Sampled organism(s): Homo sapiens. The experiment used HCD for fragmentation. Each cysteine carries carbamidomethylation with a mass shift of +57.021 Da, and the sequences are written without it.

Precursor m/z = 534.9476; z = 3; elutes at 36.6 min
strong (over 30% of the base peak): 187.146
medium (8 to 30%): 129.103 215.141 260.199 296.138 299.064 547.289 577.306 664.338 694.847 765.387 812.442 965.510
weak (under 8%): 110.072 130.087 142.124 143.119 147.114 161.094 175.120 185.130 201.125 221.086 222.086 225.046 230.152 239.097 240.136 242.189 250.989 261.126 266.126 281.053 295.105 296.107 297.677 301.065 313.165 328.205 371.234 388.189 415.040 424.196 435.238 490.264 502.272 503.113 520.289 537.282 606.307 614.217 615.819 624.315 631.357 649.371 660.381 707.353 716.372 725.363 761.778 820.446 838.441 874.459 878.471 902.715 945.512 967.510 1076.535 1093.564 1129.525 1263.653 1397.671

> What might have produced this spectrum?
TLTGHQSLTSGMELK (confidence 0.99)

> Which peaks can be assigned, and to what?
a2 187.146
y7 765.387
b2 215.141
y6 664.338
y10++ 547.289
y2 260.199
y5 577.306
y9 965.510
y1-H2O 129.103
int. TGH 296.138
y13++ 694.847
b7 725.363
b7-H2O 707.353
int. TGHQ 424.196
immonium H 110.072
y8 878.471
y10 1093.564
y1 147.114
int. HQ 266.126
b8 838.441
y4 520.289
y4-H2O 502.272
y10-NH3 1076.535
y2-H2O 242.189
int. SL 201.125
y1-NH3 130.087
y3-H2O 371.234
y11++ 615.819

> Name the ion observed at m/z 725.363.
The identity of the m/z 725.363 peak is b7: the first 7 residues (TLTGHQS), charge 1+.

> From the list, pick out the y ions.
y1, y2, y4, y5, y6, y7, y8, y9, y10, y11 and y13.

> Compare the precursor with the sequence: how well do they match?
Calc. m/z 534.9434, error +7.9 ppm.

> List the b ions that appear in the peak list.
b2, b7 and b8.